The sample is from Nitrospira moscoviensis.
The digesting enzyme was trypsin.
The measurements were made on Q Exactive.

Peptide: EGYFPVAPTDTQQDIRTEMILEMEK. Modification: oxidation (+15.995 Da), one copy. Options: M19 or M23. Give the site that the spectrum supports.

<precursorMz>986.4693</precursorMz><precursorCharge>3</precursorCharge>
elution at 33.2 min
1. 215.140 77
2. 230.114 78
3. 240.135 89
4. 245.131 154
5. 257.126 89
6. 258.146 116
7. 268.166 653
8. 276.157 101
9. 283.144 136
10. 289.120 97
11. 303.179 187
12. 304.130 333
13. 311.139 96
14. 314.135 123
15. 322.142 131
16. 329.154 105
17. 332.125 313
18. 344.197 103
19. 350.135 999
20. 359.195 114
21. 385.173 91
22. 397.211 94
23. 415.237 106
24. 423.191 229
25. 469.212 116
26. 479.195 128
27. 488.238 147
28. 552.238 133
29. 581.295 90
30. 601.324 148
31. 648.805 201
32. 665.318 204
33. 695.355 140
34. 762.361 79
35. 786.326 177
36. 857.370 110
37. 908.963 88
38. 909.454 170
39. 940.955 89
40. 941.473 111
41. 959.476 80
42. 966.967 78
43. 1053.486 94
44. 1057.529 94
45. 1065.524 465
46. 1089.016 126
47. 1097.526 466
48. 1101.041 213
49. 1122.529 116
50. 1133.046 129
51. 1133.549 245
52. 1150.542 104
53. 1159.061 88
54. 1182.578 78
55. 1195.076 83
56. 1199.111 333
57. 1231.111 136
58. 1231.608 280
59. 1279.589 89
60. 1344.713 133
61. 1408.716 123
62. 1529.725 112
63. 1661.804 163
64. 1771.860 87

What is seen for y3 at 423.191, y4 at 552.238 and y5 at 665.318 fits M23 and does not fit M19. So it is M23: EGYFPVAPTDTQQDIRTEMILEM[Oxidation]EK.

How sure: near certain, 99%
Fragment ions: 276.157 y2, 423.191 y3, 552.238 y4, 665.318 y5, 909.454 y7, 1408.716 y11, 762.361 y12++, 940.955 y15++, 1097.526 y18++, 1133.046 y19++, 1182.578 y20++, 1231.111 y21++, 350.135 b3, 258.146 y2-H2O, 359.195 y3-CH4SO, 488.238 y4-CH4SO, 601.324 y5-CH4SO, 908.963 y15-CH4SO++, 1065.524 y18-CH4SO++, 1089.016 y18-NH3++, 1101.041 y19-CH4SO++, 1199.111 y21-CH4SO++, 332.125 b3-H2O, 479.195 b4-H2O, 1195.076 b21-NH3++, 322.142 a3, 268.166 internal-PVA, 314.135 internal-PTD, 344.197 internal-FPV, 385.173 internal-APTD, 415.237 internal-FPVA, 581.295 internal-PVAPTD, 1133.549 y19++ M+1, 1231.608 y21++ M+1